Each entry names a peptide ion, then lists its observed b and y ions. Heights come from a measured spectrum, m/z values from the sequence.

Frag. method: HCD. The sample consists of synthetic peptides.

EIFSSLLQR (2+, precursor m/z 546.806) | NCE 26
175.119 <0.070> y(1)+
243.134 <0.340> b(2)+
303.178 <0.170> y(2)+
352.208 <0.030> y(6)++
390.202 <0.050> b(3)+
416.262 <0.340> y(3)+
425.743 <0.250> y(7)++
477.234 <0.020> b(4)+
482.285 <0.010> y(8)++
529.346 <0.210> y(4)+
616.378 <0.490> y(5)+
677.350 <0.010> b(6)+
703.410 <0.740> y(6)+
850.478 <1.000> y(7)+

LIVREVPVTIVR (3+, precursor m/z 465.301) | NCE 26
175.119 <0.070> y(1)+
194.139 <0.010> y(3)++
227.175 <0.100> b(2)+
244.663 <0.030> y(4)++
274.187 <0.110> y(2)+
306.197 <0.060> b(5)++
342.724 <0.350> y(6)++
355.732 <0.140> b(6)++
387.271 <0.170> y(3)+
404.258 <0.230> b(7)++
482.345 <0.010> b(4)+
488.319 <1.000> y(4)+
504.316 <0.010> b(9)++
534.830 <0.020> y(9)++
584.364 <0.620> y(10)++
587.388 <0.250> y(5)+
611.388 <0.250> b(5)+
640.906 <0.130> y(11)++
684.440 <0.550> y(6)+
710.456 <0.760> b(6)+
906.577 <0.090> b(8)+

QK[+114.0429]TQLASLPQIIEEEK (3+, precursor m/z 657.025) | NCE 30
147.113 <0.100> y(1)+
276.155 <0.040> y(2)+
371.204 <0.030> b(2)+
405.198 <0.040> y(3)+
436.235 <0.050> b(7)++
472.251 <0.030> b(3)+
493.264 <0.700> y(8)++
534.241 <0.120> y(4)+
600.310 <0.060> b(4)+
647.325 <0.170> y(5)+
713.394 <0.050> b(5)+
760.409 <0.240> y(6)+
784.431 <0.040> b(6)+
871.463 <0.170> b(7)+
888.467 <0.100> y(7)+
984.547 <0.110> b(8)+
985.520 <1.000> y(8)+
1098.604 <0.030> y(9)+
1185.636 <0.080> y(10)+